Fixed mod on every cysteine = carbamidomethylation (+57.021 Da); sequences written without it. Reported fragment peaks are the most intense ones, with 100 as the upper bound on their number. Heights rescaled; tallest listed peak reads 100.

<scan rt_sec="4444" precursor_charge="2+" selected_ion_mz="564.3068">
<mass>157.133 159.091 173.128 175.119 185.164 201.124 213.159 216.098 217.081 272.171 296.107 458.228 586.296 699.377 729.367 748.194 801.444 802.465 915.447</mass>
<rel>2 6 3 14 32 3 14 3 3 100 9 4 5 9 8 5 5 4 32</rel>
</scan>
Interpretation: LVTDIQADPR
Estimated confidence: 0.99
Next best: n/a
Theoretical neutral mass: 1126.5982 Da | Explained intensity: 83% | Measured neutral mass: 1126.599 Da
Peak labels: y2 at 272.171 | y8 at 915.447 | a2 at 185.164 | b2 at 213.159 | y1 at 175.119 | y6 at 699.377 | y5 at 586.296 | int. TD at 217.081 | int. VT at 201.124 | int. VT-CO at 173.128

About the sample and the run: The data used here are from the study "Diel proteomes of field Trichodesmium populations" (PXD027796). Experimental condition: organism: Trichodesmium; material: colonies of mixed morphology; setting: open ocean surface, subtropical Atlantic; extract: SDS protein extract, tryptic digest. enzyme=trypsin. Spectra from Q Exactive HF.